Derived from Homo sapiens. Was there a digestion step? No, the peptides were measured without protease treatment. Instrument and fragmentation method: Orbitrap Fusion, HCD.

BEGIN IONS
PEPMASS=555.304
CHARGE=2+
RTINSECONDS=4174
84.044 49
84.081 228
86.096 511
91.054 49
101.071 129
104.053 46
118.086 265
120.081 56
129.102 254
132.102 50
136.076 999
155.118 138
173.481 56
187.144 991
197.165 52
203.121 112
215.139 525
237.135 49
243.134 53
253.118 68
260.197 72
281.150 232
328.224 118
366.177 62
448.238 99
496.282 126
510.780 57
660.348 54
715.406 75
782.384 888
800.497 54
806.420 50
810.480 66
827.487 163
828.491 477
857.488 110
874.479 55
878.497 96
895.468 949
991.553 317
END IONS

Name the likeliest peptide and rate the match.
TILPREFYA
Confidence in the match: 0.99
Next best: none found

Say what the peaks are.
| m/z | ion |
|---|---|
| 84.044 | immonium E-H2O |
| 86.096 | immonium L/I |
| 120.081 | immonium F |
| 136.076 | immonium Y |
| 187.144 | a2 |
| 215.139 | b2 |
| 253.118 | y2 |
| 328.224 | b3 |
| 448.238 | y7^2 |
| 510.780 | b8^2 |
| 782.384 | y6 |
| 857.488 | b7 |
| 895.468 | y7 |

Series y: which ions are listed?
y2, y6 and y7.

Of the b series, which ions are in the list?
b2, b3, b7 and b8.

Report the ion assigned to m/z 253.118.
m/z 253.118 is due to y2, that is, the last 2 residues (YA), charge 1+.

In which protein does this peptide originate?
Zinc finger and SCAN domain-containing protein 25 (ZSCAN25, Q6NSZ9), residues 92 to 100.